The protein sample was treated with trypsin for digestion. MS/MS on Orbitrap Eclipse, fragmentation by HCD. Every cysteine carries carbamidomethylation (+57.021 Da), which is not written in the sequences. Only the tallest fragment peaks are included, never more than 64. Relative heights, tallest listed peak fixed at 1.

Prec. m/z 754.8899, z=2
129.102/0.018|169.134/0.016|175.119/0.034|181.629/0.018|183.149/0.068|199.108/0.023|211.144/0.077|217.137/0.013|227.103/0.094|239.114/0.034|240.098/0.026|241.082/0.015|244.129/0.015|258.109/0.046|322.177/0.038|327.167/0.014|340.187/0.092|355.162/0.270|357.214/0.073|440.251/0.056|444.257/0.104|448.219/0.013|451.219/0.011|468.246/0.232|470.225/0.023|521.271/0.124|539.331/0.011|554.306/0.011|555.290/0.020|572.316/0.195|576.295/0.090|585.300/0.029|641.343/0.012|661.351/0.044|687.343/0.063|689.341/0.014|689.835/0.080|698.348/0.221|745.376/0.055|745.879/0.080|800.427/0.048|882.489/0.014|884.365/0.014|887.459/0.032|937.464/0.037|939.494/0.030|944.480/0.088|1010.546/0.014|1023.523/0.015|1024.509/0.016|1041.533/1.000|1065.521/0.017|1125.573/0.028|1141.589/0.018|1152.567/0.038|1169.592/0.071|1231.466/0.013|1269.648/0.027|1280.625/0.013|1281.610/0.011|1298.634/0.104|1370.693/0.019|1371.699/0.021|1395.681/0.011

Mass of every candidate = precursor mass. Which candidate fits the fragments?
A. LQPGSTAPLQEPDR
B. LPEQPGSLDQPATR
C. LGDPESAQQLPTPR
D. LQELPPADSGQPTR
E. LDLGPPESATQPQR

Candidate B.

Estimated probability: 0.99
Explained peaks:
* 175.119 = y1
* 444.257 = y4
* 572.316 = y5
* 687.343 = y6
* 800.427 = y7
* 887.459 = y8
* 944.480 = y9
* 1041.533 = y10
* 521.271 = y10(2+)
* 1169.592 = y11
* 585.300 = y11(2+)
* 1298.634 = y12
* 1395.681 = y13
* 698.348 = y13(2+)
* 211.144 = b2
* 340.187 = b3
* 468.246 = b4
* 937.464 = b9
* 1065.521 = b10
* 554.306 = y5-H2O
* 555.290 = y5-NH3
* 1023.523 = y10-H2O
* 1024.509 = y10-NH3
* 1152.567 = y11-NH3
* 576.295 = y11-H2O(2+)
* 1280.625 = y12-H2O
* 1281.610 = y12-NH3
* 689.341 = y13-H2O(2+)
* 689.835 = y13-NH3(2+)
* 322.177 = b3-H2O
* 451.219 = b4-NH3
* 183.149 = a2
* 440.251 = a4
* 745.879 = precursor-H2O(2+)
* 199.108 = int PE-CO
* 227.103 = int PE
* 240.098 = int EQ-H2O
* 258.109 = int EQ
* 355.162 = int PEQ
* 470.225 = int PGSLD